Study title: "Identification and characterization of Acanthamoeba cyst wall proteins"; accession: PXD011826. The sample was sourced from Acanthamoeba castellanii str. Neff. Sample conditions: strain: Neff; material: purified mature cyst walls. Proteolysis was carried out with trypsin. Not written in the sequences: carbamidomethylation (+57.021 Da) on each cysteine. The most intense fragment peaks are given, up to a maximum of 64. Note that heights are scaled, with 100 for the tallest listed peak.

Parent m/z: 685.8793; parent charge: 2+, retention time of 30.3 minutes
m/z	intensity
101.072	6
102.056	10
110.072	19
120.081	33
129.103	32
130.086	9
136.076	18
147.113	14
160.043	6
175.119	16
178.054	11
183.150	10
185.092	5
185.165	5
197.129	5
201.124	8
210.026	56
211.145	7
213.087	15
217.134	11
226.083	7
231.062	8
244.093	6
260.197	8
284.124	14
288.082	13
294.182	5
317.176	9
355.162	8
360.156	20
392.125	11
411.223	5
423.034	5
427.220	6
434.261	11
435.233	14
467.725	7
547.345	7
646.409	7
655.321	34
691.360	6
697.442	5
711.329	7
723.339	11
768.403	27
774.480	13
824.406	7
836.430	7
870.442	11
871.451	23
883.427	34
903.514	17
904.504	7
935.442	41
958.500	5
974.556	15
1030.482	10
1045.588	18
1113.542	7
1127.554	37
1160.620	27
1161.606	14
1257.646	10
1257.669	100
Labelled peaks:
* 147.113 = y1 +K
* 260.197 = y2 +I
* 434.261 = y4 +SS
* 547.345 = y5 +I
* 646.409 = y6 +V
* 774.480 = y7 +Q
* 903.514 = y8 +E
* 974.556 = y9 +A
* 1045.588 = y10 +A
* 1160.620 = y11 +D
* 1257.669 = y12 +P
* 211.145 = b2 +IP
* 129.103 = y1-H2O
* 130.086 = y1-NH3
* 183.150 = a2
* 284.124 = internal PDA
* 355.162 = internal PDAA
* 101.072 = Q immonium
* 102.056 = E immonium
Hits:
  IPDAAEQVISSIK (prob. 99%)
Modified residues: none; Molecular formula: C60H103N15O21; Explained intensity: 34%; Bonds covered: 11 of 12; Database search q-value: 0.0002; Order taken from the database: none